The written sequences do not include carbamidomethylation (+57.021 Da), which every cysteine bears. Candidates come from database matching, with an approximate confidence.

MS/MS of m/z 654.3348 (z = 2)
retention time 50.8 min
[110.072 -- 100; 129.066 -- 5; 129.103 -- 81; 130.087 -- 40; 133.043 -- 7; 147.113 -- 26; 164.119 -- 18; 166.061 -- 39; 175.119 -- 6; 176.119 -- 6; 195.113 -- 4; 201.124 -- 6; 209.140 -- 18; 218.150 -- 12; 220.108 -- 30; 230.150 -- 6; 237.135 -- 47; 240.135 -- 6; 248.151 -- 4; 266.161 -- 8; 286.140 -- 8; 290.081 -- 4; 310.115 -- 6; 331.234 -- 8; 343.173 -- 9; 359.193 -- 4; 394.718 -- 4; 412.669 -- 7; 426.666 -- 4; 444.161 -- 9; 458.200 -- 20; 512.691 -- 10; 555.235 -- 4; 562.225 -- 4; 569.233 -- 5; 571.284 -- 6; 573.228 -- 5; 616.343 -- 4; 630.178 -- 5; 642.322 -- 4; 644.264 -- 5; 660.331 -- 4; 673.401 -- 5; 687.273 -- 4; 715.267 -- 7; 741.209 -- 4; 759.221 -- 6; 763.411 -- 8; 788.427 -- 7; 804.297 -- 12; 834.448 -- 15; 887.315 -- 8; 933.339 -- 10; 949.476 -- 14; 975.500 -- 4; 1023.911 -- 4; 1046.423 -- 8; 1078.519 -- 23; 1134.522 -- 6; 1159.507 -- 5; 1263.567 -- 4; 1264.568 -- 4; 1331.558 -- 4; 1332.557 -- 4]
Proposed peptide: TKEDAFQEAIR
Conf.: 90%
Modifications: none | Elemental formula: C56H90N16O20 | Theoretical neutral mass: 1306.6517 Da | Precursor error: +2.5 ppm | Backbone bonds with an ion: 6 of 10 | Protein match: Pulmonary surfactant-associated protein B (Sftpb, P50405) | Residues whose order the peaks leave open: T1-K2, Q7-I10
Annotation: [(175.119, "y1"), (230.150, "b2"), (359.193, "b3"), (616.343, "y5"), (763.411, "y6"), (834.448, "y7"), (949.476, "y8"), (1078.519, "y9")]

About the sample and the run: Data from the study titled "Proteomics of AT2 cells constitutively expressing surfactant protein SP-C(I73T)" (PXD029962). The sample was sourced from Mus musculus. Sample conditions: strain: C57BL/6J; material: isolated lung alveolar type 2 cells; genotype: Sftpc I73T knock-in (I73T/CreERT). Digested with trypsin. Spectra were recorded on Q Exactive HF using HCD fragmentation.